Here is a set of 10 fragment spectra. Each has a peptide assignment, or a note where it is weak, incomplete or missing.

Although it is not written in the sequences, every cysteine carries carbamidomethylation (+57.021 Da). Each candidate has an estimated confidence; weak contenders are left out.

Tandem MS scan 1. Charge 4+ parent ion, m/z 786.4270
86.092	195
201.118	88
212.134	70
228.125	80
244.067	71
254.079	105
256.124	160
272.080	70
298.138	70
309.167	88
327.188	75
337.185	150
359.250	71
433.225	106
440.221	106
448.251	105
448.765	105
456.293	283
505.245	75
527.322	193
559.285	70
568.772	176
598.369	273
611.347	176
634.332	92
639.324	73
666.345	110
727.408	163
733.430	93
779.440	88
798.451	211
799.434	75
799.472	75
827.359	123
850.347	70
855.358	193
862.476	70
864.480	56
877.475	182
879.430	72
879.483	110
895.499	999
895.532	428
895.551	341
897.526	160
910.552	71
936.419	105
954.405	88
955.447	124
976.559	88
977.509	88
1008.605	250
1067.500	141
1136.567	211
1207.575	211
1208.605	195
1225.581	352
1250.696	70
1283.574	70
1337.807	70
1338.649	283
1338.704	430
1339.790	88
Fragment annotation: 298.138 int. PAE, 448.251 y9(2+), 456.293 y4, 527.322 y5, 568.772 b11-H2O(2+), 598.369 y6, 727.408 y7, 798.451 y8, 855.358 b8, 877.475 y9-H2O, 895.499 y9, 936.419 b9-H2O, 954.405 b9, 1067.500 b10, 1207.575 b12-H2O, 1225.581 b12, 1250.696 y12, 1338.649 b13
Rank 1: DSSLEADHVISAIPASVLSELLPAEAAPLAR
Probability correct: 90%
Chemical formula: C138H228N36O47; Error: +7.4 ppm; Protein: Protoporphyrinogen oxidase (PPOX, P50336); Location: 274-304; Neutral mass: 3141.679 Da

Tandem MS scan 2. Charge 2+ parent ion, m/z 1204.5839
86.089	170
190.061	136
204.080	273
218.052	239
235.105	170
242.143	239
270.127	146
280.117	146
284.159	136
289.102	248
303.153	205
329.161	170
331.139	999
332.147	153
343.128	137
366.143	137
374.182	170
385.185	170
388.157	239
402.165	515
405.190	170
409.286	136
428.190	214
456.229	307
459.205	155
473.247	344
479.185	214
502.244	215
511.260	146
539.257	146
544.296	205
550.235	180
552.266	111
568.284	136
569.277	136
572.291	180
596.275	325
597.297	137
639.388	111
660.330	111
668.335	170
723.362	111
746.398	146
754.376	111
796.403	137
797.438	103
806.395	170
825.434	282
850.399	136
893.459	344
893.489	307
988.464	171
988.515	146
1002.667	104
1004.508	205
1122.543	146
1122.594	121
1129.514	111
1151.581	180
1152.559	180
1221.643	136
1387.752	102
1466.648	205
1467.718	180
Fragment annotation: 190.061 a2, 303.153 a3, 331.139 b3, 572.291 b6, 754.376 y6, 988.464 y8, 1466.648 y11
Rank 1: CGIAVAPVSSWEYYASVYTER
Probability correct: 90%
Chemical formula: C109H158N26O34S; Error: +15.7 ppm; Protein: Prolyl endopeptidase FAP (FAP, Q12884); Location: 643-663; Neutral mass: 2407.153 Da

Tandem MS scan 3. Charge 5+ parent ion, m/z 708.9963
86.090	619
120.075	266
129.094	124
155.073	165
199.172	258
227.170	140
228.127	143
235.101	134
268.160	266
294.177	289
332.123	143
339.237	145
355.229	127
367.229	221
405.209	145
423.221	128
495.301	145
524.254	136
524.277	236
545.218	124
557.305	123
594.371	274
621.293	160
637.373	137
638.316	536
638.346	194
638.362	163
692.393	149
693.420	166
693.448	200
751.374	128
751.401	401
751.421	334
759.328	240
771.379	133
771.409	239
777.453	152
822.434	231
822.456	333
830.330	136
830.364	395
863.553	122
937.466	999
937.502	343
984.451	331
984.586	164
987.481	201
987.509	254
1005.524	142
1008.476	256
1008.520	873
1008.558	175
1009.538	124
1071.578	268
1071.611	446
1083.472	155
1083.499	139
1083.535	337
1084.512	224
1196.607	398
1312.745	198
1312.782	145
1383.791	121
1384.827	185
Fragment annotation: 637.373 y5, 638.316 b13-H2O(2+), 692.393 y13(2+), 693.420 y21(3+), 759.328 b7, 777.453 y15(2+), 830.364 b8, 984.451 b10, 1071.578 y9, 1083.499 b11, 1196.607 b12, 1312.745 y12, 1383.791 y13
Rank 1: KEGEEADAPGVIPGIVGAVVVAVAGAISSFIAYQKK
Probability correct: 60%
Neutral mass: 3539.945 Da

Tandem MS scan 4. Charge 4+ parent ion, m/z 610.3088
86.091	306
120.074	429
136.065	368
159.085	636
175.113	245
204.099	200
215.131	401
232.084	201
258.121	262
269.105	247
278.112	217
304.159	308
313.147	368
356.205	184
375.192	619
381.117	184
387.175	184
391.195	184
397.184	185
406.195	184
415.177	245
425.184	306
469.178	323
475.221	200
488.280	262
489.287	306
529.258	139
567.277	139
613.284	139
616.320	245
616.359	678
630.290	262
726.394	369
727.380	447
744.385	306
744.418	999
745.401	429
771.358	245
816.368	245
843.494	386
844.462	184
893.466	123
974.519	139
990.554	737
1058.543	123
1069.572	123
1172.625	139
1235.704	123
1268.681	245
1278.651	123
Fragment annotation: 204.099 a3, 304.159 y2, 313.147 b4-H2O, 375.192 y3, 391.195 int. IYN, 406.195 int. EIY, 488.280 y4, 630.290 b7, 726.394 y6-H2O, 727.380 y6-NH3, 744.385 y6, 816.368 b8, 990.554 y8
Rank 1: SGSVANNWIEIYNFVQQLAER
Probability correct: 90%
Chemical formula: C109H164N30O34; Error: +1.4 ppm; Protein: Anthrax toxin receptor 2 (ANTXR2, P58335); Location: 52-72; Neutral mass: 2437.206 Da

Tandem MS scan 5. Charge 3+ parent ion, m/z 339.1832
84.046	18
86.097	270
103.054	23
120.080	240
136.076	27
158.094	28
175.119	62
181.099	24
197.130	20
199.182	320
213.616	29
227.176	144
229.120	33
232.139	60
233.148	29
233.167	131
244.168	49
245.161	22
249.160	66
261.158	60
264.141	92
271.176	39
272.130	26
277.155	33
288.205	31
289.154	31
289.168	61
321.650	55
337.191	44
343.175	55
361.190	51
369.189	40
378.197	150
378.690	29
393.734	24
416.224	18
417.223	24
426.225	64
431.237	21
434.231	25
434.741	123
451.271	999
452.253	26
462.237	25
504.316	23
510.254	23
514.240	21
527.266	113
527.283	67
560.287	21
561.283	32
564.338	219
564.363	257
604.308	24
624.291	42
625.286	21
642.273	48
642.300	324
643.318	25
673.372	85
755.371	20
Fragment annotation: 86.097 Imm-L/I, 120.080 Imm-F, 158.094 y1-NH3, 175.119 y1, 213.616 y3(2+), 233.167 a2, 261.158 b2, 264.141 y4(2+), 289.168 y2, 321.650 y5(2+), 369.189 y6-H2O(2+), 378.197 y6(2+), 426.225 y3, 434.741 y7(2+), 510.254 y4-NH3, 527.266 y4, 624.291 y5-H2O, 625.286 y5-NH3, 642.300 y5, 755.371 y6
Rank 1: FLIDTHNR
Probability correct: 99%
Chemical formula: C45H70N14O13; Error: +3.0 ppm; Protein: CD109 antigen (CD109, Q6YHK3); Location: 1220-1227; Neutral mass: 1014.528 Da

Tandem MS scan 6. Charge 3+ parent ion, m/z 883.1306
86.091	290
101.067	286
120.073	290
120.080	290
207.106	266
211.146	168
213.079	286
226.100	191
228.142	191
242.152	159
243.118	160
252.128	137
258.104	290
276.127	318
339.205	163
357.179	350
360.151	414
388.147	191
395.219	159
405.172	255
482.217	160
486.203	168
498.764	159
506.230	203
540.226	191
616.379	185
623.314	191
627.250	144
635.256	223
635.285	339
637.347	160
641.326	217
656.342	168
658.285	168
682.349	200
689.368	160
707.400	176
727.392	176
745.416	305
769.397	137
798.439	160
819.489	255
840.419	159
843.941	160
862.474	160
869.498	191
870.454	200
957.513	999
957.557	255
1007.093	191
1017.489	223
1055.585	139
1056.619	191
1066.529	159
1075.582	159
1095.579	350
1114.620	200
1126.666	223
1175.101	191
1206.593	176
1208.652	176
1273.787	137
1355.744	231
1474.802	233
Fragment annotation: 120.080 Imm-F, 360.151 b3-H2O, 405.172 int. FQE, 506.230 b4, 635.256 b5, 637.347 y11(2+), 689.368 y6-NH3, 843.941 y15-NH3(2+), 957.513 y17(2+), 1055.585 y9, 1206.593 b21-H2O(2+), 1474.802 y13
Rank 1: [+42.0106]-TSFQEVPLQTSNFAHVIFQNVAK
Probability correct: 90%
Chemical formula: C121H183N31O36; Error: +9.7 ppm; Protein: Tax1-binding protein 1 (TAX1BP1, Q86VP1); Location: 2-24; Neutral mass: 2646.370 Da

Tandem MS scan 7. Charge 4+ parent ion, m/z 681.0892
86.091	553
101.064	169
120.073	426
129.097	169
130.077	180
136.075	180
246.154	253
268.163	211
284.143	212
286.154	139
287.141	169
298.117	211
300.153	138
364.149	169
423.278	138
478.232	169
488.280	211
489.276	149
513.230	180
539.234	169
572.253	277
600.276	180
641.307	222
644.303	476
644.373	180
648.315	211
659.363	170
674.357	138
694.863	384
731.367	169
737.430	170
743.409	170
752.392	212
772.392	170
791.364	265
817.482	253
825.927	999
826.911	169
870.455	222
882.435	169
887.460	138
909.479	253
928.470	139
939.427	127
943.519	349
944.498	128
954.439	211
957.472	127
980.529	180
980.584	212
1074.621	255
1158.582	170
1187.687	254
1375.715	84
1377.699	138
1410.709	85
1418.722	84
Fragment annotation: 246.154 y2, 298.117 b2-NH3, 488.280 y4, 572.253 b4, 644.373 y5, 694.863 y12(2+), 954.439 b8-H2O
Rank 1: WQQEVAETVFDTINAETDRLEAR
Probability correct: 60%
Neutral mass: 2720.328 Da

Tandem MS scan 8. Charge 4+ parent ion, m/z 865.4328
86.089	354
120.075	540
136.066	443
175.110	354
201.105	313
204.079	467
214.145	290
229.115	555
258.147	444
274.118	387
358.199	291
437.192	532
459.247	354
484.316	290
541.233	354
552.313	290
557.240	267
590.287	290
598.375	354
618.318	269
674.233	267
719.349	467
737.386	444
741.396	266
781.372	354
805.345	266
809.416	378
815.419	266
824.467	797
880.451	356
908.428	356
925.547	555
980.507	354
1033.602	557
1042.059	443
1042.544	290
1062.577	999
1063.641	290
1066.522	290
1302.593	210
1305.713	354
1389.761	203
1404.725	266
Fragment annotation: 484.316 y4, 598.375 y5, 781.372 b6, 824.467 y7, 1042.059 y18(2+), 1062.577 y9, 1066.522 b9, 1389.761 y12-H2O
Rank 1: LYEFDLIDGYFPTVNYTTMIHTPENPVIR
Probability correct: 60%
Neutral mass: 3457.702 Da

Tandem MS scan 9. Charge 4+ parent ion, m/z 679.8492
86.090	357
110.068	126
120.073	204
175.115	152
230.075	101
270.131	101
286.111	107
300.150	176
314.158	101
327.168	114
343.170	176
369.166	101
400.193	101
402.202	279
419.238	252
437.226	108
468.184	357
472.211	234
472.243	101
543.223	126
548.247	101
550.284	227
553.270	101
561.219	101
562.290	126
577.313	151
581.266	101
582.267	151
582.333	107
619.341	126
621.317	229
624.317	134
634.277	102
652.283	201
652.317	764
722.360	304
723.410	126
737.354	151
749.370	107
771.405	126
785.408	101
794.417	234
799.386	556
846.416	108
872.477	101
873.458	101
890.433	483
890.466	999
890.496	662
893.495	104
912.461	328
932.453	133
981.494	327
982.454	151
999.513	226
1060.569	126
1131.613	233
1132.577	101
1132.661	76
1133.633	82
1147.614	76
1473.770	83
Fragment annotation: 400.193 b7(2+), 419.238 y3, 437.226 y8-NH3(2+), 468.184 b4, 550.284 y4, 581.266 b5, 621.317 y5, 624.317 a6, 652.317 b6, 722.360 y6, 785.408 y15-NH3(2+), 799.386 b7, 890.466 y8, 912.461 b8, 981.494 b9-H2O, 982.454 b9-NH3, 999.513 b9, 1060.569 y10, 1131.613 y11, 1473.770 y14
Rank 1: HSQDLAFLSMLNDIAAVPATAMPFR
Probability correct: 99%
Chemical formula: C121H190N32O35S2; Error: +6.0 ppm; Protein: Fatty acid synthase (FASN, P49327); Location: 444-468; Neutral mass: 2715.368 Da

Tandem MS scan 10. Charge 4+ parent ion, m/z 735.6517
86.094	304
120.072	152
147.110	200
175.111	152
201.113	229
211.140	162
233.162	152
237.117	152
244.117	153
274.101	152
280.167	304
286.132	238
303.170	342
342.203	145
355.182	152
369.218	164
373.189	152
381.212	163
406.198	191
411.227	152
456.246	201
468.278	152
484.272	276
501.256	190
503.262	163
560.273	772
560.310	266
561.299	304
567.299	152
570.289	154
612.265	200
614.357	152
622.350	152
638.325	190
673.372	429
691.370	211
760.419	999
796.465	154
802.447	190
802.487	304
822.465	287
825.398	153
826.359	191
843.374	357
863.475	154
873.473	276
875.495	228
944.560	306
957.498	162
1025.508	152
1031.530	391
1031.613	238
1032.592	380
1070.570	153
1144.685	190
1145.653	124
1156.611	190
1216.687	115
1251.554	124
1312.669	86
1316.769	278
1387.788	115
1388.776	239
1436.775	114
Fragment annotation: 86.094 Imm-L/I, 274.101 b3, 303.170 y2, 468.278 int. PLSVA, 503.262 y4, 560.273 y5, 612.265 b7-H2O, 826.359 b9-NH3, 843.374 b9, 873.473 y8, 1031.530 y10
Rank 1: SGESPTANVLLSPLSVATALSALSLGAEQR
Probability correct: 60%
Neutral mass: 2938.578 Da

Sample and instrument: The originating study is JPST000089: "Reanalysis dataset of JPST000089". Species: Homo sapiens. Digest: trypsin. Data acquired on TripleTOF 5600.